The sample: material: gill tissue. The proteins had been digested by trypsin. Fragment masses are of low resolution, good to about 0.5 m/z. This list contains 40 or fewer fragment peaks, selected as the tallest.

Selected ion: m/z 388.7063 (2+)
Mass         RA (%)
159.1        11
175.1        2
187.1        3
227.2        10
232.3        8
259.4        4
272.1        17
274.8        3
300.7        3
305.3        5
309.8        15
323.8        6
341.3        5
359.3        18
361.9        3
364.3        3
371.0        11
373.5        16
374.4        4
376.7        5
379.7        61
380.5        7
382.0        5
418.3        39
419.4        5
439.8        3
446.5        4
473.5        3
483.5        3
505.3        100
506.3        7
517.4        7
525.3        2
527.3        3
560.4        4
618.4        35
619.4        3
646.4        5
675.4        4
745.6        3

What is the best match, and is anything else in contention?
TGLSWGR (0.99)

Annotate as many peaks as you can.
175.1 [y1], 232.3 [y2], 272.1 [b3], 309.8 [y5 2+], 341.3 [b4-H2O], 359.3 [b4], 379.7 [precursor-H2O 2+], 418.3 [y3], 419.4 [y3 isotope], 505.3 [y4], 506.3 [y4 isotope], 527.3 [b5-H2O], 618.4 [y5], 619.4 [y5 isotope], 675.4 [y6]

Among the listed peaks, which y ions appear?
y1, y2, y3, y4, y5 and y6.

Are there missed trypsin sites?
There are none.

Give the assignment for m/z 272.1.
At m/z 272.1 the ion is b3, which denotes the first 3 residues (TGL), charge 1+.

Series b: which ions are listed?
b3 and b4.